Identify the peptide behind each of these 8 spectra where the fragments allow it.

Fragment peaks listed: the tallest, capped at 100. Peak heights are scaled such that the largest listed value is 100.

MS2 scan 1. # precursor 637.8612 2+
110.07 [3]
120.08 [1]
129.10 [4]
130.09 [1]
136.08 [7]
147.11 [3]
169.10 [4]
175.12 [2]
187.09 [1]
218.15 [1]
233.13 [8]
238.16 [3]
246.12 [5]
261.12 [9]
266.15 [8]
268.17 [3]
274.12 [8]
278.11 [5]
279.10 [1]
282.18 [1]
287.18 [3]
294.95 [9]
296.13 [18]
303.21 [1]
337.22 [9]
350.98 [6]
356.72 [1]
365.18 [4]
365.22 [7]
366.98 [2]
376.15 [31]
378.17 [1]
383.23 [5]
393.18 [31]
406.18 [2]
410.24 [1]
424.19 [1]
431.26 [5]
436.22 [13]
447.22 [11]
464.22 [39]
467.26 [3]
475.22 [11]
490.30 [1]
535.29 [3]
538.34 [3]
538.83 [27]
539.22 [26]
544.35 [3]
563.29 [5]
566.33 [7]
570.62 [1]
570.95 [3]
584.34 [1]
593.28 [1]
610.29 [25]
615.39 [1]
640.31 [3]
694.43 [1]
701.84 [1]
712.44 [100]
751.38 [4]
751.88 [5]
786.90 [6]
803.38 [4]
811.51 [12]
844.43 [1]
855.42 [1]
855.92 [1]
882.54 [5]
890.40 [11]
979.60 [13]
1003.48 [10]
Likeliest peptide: [Gln->pyro-Glu]-QSPPAVPALGAGVK (prob. 0.99)
Error: +3.8 ppm; Intensity explained: 61%; Bonds covered: 10 of 13; Residues whose order the peaks leave open: Q1-S2, G10-A11, G12-V13
Fragment ions: [(129.10, "y1-H2O"), (130.09, "y1-NH3"), (147.11, "y1"), (169.10, "internal PA"), (266.15, "internal PPA"), (268.17, "internal PAV"), (278.11, "b3-H2O"), (279.10, "b3-NH3"), (282.18, "internal PAL"), (296.13, "b3"), (303.21, "y3"), (356.72, "y8^2"), (365.18, "a4"), (365.22, "internal PPAV"), (376.15, "b4-NH3"), (393.18, "b4"), (410.24, "internal PALGA"), (431.26, "y5"), (436.22, "a5"), (464.22, "b5"), (467.26, "internal PALGAG"), (490.30, "y11^2"), (535.29, "a6"), (538.83, "y12^2"), (544.35, "y6"), (563.29, "b6"), (615.39, "y7"), (712.44, "y8"), (811.51, "y9"), (882.54, "y10"), (979.60, "y11")]

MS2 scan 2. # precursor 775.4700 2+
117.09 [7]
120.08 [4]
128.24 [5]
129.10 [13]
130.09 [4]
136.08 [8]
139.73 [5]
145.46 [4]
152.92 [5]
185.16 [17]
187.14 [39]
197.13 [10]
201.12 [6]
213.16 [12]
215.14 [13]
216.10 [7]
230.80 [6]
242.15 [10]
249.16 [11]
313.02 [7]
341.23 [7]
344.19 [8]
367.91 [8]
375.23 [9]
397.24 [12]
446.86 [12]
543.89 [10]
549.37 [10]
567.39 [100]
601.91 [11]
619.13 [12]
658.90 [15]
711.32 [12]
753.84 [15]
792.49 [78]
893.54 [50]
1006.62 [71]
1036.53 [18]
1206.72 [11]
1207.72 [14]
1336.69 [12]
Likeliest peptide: TLQSLLTPQPPLLK picked at isotope +1 (prob. 0.90)
Intensity explained: 59%; Bonds covered: 5 of 13; Residues whose order the peaks leave open: T1-L2, Q3-L5, P8-Q9, P10-K14
Fragment ions: [(129.10, "y1-H2O"), (130.09, "y1-NH3"), (187.14, "a2"), (197.13, "b2-H2O"), (201.12, "internal SL"), (215.14, "b2"), (242.15, "internal LQ"), (567.39, "y5"), (658.90, "y12-H2O^2"), (792.49, "y7"), (893.54, "y8"), (1006.62, "y9")]

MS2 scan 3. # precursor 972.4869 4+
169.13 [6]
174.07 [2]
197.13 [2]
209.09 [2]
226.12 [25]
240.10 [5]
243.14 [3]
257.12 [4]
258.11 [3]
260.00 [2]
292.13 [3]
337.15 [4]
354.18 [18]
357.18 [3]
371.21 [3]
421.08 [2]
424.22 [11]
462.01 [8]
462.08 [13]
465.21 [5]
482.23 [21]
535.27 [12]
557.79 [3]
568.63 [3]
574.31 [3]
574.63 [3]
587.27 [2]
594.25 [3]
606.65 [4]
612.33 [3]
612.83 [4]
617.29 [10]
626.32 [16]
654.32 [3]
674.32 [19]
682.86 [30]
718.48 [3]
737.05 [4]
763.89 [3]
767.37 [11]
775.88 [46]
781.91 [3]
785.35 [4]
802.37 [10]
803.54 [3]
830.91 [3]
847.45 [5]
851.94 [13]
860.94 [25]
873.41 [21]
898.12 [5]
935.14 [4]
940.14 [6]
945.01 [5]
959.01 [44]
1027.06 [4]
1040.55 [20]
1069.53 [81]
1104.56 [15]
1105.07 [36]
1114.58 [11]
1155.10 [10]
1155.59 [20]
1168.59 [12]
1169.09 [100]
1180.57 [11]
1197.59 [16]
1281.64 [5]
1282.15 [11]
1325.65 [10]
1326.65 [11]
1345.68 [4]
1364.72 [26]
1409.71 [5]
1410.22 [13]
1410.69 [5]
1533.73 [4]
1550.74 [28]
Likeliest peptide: RPLEQQQPHHIPTSAPVYQ[Deamidated]QPQQQPVAQSYGGYK (prob. 0.50); RPLEQQQPHHIPTSAPVYQQ[Deamidated]PQQQPVAQSYGGYK (prob. 0.45)
Fragment ions for the first candidate: [(169.13, "internal PV-CO"), (197.13, "internal PV"), (226.12, "internal QP"), (240.10, "internal EQ-H2O"), (257.12, "internal QQ"), (258.11, "internal EQ"), (354.18, "internal QQP"), (357.18, "internal PTSA"), (424.22, "y4"), (482.23, "internal QQQP"), (535.27, "y10^2"), (557.79, "b9^2"), (574.31, "b15^3"), (587.27, "y5"), (606.65, "b16^3"), (617.29, "internal PVYQ[Deamidated]Q"), (626.32, "b10^2"), (654.32, "y12-H2O^2"), (674.32, "y6"), (682.86, "b11^2"), (737.05, "b19^3"), (767.37, "y14-NH3^2"), (775.88, "y14^2"), (781.91, "b13^2"), (785.35, "y7-NH3"), (802.37, "y7"), (830.91, "y15-H2O^2"), (851.94, "b15-H2O^2"), (860.94, "b15^2"), (873.41, "y8"), (940.14, "b24^3"), (959.01, "b17^2"), (1040.55, "b18^2"), (1069.53, "y10"), (1105.07, "b19^2"), (1114.58, "b9"), (1169.09, "b20^2"), (1180.57, "y11-NH3"), (1197.59, "y11"), (1281.64, "b22^2"), (1282.15, "b22^2 iso1"), (1325.65, "y12"), (1326.65, "y12 iso1"), (1345.68, "b23^2"), (1364.72, "b11"), (1409.71, "b24^2"), (1533.73, "y14-NH3"), (1550.74, "y14")]

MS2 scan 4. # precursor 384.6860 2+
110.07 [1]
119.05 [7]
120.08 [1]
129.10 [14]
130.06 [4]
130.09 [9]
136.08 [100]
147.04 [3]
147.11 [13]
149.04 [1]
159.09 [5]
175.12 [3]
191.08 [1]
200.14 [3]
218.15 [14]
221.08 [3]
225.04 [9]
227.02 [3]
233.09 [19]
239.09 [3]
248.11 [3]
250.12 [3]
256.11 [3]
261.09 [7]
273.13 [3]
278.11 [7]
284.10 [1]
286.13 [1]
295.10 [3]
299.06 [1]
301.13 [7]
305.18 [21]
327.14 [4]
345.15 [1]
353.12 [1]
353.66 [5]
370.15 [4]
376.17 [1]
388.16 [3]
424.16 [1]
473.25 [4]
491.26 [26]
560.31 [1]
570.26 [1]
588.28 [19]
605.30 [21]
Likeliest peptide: YNWSAK (prob. 0.99)
Error: -3.6 ppm; Intensity explained: 76%; Bonds covered: 5 of 5; Residues whose order the peaks leave open: none
Fragment ions: [(129.10, "y1-H2O"), (130.09, "y1-NH3"), (136.08, "Imm-Y"), (147.11, "y1"), (159.09, "Imm-W"), (200.14, "y2-H2O"), (218.15, "y2"), (250.12, "a2"), (261.09, "b2-NH3"), (273.13, "internal NW-CO"), (278.11, "b2"), (301.13, "internal NW"), (305.18, "y3"), (370.15, "internal NWS-H2O"), (388.16, "internal NWS"), (473.25, "y4-H2O"), (491.26, "y4"), (588.28, "y5-NH3"), (605.30, "y5")]

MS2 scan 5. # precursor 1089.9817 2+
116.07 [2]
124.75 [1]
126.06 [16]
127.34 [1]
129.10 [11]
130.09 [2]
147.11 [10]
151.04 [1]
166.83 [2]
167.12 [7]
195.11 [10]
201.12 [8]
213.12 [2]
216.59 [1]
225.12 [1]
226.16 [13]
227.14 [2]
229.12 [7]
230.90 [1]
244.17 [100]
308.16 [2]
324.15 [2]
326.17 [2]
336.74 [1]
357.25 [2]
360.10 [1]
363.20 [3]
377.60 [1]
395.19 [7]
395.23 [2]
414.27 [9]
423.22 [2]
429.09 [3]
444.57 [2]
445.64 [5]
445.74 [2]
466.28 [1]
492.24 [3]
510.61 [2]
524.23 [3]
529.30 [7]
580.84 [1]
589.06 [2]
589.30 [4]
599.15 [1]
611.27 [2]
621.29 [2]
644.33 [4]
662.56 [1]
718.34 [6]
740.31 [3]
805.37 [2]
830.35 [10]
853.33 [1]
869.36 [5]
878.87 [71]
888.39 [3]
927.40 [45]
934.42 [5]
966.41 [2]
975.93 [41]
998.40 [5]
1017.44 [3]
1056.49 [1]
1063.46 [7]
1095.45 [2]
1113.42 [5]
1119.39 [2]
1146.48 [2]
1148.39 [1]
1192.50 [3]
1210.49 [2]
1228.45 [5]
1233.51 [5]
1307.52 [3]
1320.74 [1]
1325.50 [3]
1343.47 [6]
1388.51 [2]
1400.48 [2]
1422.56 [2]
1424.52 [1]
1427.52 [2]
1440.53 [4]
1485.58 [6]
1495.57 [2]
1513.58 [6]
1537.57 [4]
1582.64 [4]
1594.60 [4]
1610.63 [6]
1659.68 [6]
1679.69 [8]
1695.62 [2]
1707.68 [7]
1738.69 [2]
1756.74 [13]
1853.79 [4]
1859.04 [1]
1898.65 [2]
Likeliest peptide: EVPPPPAEESEEEDDDGLPK (prob. 0.99)
Error: +0.0 ppm; Intensity explained: 68%; Bonds covered: 14 of 19; Residues whose order the peaks leave open: E1-V2, P6-E9, E13-D14
Fragment ions: [(129.10, "y1-H2O"), (130.09, "y1-NH3"), (147.11, "y1"), (167.12, "internal PP-CO"), (195.11, "internal PP"), (201.12, "a2"), (226.16, "y2-H2O"), (227.14, "y2-NH3"), (229.12, "b2"), (244.17, "y2"), (308.16, "b3-H2O"), (326.17, "b3"), (357.25, "y3"), (360.10, "internal EDD"), (363.20, "internal PPPA"), (395.19, "internal PPAE"), (395.23, "a4"), (414.27, "y4"), (423.22, "b4"), (524.23, "internal PPAEE"), (529.30, "y5"), (589.30, "internal PPPPAE"), (611.27, "internal PPAEES"), (621.29, "internal PPPAEE"), (644.33, "y6"), (830.35, "y15^2"), (878.87, "y16^2"), (888.39, "y8"), (927.40, "y17^2"), (975.93, "y18^2"), (1017.44, "y9"), (1146.48, "y10"), (1233.51, "y11"), (1659.68, "y15"), (1756.74, "y16"), (1853.79, "y17")]

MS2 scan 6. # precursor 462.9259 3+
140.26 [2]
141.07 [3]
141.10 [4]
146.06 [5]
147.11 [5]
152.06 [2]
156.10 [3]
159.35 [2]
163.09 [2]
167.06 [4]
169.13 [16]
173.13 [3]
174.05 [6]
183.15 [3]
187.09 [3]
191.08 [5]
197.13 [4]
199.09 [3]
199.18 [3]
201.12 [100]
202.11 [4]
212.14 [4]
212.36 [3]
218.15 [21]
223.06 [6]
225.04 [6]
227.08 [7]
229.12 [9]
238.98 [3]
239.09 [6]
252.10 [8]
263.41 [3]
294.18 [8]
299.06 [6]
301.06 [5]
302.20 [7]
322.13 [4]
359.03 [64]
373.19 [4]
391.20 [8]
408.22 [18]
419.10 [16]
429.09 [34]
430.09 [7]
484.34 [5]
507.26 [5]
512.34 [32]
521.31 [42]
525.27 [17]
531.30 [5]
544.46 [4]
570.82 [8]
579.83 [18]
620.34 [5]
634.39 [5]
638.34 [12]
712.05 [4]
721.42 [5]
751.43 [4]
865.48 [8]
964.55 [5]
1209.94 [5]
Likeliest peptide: [Acetyl]-WRRPDLLNFK (prob. 0.99)
Error: -0.7 ppm; Intensity explained: 16%; Bonds covered: 6 of 9; Residues whose order the peaks leave open: W1-P4
Fragment ions: [(147.11, "y1"), (294.18, "y2"), (391.20, "y3-NH3"), (408.22, "y3"), (521.31, "y4"), (620.34, "b4-H2O"), (634.39, "y5"), (638.34, "b4")]

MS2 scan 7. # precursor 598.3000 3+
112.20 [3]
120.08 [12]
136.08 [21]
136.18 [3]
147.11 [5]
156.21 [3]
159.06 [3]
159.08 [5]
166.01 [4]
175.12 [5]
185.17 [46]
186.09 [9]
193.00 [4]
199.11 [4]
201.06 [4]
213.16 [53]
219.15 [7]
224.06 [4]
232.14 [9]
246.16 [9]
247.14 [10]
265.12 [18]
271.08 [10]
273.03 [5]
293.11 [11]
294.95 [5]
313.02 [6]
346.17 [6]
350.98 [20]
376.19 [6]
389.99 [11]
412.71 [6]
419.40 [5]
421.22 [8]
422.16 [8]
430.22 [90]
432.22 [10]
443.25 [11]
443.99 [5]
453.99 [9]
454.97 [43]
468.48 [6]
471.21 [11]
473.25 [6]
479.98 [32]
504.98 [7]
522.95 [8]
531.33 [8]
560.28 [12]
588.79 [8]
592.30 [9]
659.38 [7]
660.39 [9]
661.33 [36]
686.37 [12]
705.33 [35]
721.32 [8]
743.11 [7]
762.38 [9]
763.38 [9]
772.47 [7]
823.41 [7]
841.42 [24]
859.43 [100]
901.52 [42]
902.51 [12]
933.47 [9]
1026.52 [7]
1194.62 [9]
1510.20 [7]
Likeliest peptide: VLVDSSFGQPTTQGEAR picked at isotope +1 (prob. 0.90)
Intensity explained: 46%; Bonds covered: 8 of 16; Residues whose order the peaks leave open: V1-L2, V3-Q9, G14-E15
Fragment ions: [(120.08, "Imm-F"), (175.12, "y1"), (185.17, "a2"), (186.09, "internal GQ"), (199.11, "internal PT"), (213.16, "b2"), (246.16, "y2"), (421.22, "y8-H2O^2"), (430.22, "y8^2"), (432.22, "y4"), (560.28, "y5"), (592.30, "parent-NH3^3"), (661.33, "y6"), (762.38, "y7"), (763.38, "y7 iso1"), (841.42, "y8-H2O"), (859.43, "y8"), (933.47, "b9")]

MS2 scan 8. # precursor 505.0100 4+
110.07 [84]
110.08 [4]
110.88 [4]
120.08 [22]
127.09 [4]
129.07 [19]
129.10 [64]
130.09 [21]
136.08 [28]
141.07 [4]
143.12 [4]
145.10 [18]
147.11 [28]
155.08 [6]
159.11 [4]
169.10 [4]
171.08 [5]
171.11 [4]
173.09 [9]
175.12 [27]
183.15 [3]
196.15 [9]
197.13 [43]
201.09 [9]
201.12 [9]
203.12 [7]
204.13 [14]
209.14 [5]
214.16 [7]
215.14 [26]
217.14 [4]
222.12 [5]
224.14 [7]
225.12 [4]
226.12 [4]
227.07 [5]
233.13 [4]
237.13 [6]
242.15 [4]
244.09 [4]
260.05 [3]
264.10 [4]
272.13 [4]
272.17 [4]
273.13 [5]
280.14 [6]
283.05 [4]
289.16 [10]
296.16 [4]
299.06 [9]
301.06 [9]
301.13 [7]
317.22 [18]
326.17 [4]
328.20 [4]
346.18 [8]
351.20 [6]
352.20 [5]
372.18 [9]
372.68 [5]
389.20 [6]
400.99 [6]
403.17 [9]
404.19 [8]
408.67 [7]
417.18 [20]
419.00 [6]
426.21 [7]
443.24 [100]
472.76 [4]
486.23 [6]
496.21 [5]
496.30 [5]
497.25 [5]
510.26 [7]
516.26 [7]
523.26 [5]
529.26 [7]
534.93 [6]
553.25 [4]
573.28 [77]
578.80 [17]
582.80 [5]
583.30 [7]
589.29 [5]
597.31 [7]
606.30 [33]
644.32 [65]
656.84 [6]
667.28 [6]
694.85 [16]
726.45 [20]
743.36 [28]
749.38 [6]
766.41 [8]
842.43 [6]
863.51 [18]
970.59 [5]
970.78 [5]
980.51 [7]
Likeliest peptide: QLTANTGHTIHVHYPGNR picked at isotope +1 (prob. 0.90)
Intensity explained: 34%; Bonds covered: 10 of 17; Residues whose order the peaks leave open: Q1-L2, T3-A4, N5-H8, T9-H11
Fragment ions: [(110.07, "Imm-H"), (136.08, "Imm-Y"), (175.12, "y1"), (214.16, "a2"), (222.12, "y4^2"), (224.14, "b2-H2O"), (225.12, "b2-NH3"), (242.15, "b2"), (289.16, "y2"), (326.17, "b3-NH3"), (346.18, "y3"), (352.20, "internal HTI"), (372.18, "y6^2"), (426.21, "y4-NH3"), (443.24, "y4"), (497.25, "internal VHYP"), (510.26, "b5-H2O"), (534.93, "y14^3"), (578.80, "b11-H2O^2"), (597.31, "y10^2"), (606.30, "y5"), (656.84, "y11-H2O^2"), (743.36, "y6"), (842.43, "y7")]

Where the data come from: The analysed material came from Homo sapiens. Digested with trypsin. The data were collected using HCD fragmentation.